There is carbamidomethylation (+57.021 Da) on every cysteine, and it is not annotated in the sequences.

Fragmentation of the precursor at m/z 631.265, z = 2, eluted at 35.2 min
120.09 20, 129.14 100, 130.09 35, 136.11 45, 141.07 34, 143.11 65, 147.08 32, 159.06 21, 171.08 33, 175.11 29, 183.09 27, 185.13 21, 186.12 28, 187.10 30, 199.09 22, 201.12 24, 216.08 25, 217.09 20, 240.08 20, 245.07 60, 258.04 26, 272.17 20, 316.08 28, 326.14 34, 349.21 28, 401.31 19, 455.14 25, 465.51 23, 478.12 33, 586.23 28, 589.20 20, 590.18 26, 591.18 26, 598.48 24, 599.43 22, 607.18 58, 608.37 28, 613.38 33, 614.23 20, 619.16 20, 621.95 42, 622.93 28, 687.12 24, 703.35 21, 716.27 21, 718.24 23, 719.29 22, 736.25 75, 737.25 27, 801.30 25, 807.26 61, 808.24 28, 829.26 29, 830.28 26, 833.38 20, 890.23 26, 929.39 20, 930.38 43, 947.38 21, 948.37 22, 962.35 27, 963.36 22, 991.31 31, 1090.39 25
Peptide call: [Gln->pyro-Glu]-QVDEAEEESSR, probability 0.99
Monoisotopic mass: 1260.5106 Da; Intensity explained: 32%; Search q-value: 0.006; From protein: Uncharacterized protein (A0A913XA20); Location: 1881-1891; Protein's organism: Exaiptasia diaphana; Measured neutral mass: 1260.515 Da; Stretches of unproven order: Q1-D3
Fragment matches:
120.09 20 [unassigned], 129.14 100 [unassigned], 130.09 35 [unassigned], 136.11 45 [unassigned], 141.07 34 [unassigned], 143.11 65 [unassigned], 147.08 32 [unassigned], 159.06 21 [unassigned], 171.08 33 [unassigned], 175.11 29 [y1], 183.09 27 [a2], 185.13 21 [unassigned], 186.12 28 [unassigned], 187.10 30 [unassigned], 199.09 22 [unassigned], 201.12 24 [unassigned], 216.08 25 [unassigned], 217.09 20 [unassigned], 240.08 20 [unassigned], 245.07 60 [y2-17], 258.04 26 [unassigned], 272.17 20 [unassigned], 316.08 28 [unassigned], 326.14 34 [b3], 349.21 28 [y3], 401.31 19 [unassigned], 455.14 25 [b4], 465.51 23 [unassigned], 478.12 33 [y4], 586.23 28 [unassigned], 589.20 20 [y5-18], 590.18 26 [y5-17], 591.18 26 [unassigned], 598.48 24 [unassigned], 599.43 22 [unassigned], 607.18 58 [y5], 608.37 28 [y5 M+1], 613.38 33 [unassigned], 614.23 20 [unassigned], 619.16 20 [unassigned], 621.95 42 [parent-18^2], 622.93 28 [unassigned], 687.12 24 [unassigned], 703.35 21 [unassigned], 716.27 21 [unassigned], 718.24 23 [y6-18], 719.29 22 [unassigned], 736.25 75 [y6], 737.25 27 [y6 M+1], 801.30 25 [unassigned], 807.26 61 [y7], 808.24 28 [y7 M+1], 829.26 29 [unassigned], 830.28 26 [unassigned], 833.38 20 [unassigned], 890.23 26 [unassigned], 929.39 20 [unassigned], 930.38 43 [unassigned], 947.38 21 [unassigned], 948.37 22 [unassigned], 962.35 27 [unassigned], 963.36 22 [unassigned], 991.31 31 [unassigned], 1090.39 25 [unassigned]

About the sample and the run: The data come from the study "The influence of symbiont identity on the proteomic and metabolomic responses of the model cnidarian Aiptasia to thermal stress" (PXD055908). This sample is of Exaiptasia diaphana origin. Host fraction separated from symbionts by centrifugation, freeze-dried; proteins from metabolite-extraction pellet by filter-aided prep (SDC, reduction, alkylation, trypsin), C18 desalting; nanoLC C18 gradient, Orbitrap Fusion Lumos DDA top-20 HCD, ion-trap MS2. The enzyme used for digestion was trypsin. Setup: Orbitrap Fusion Lumos, HCD. Fragment tolerance: 0.5 m/z.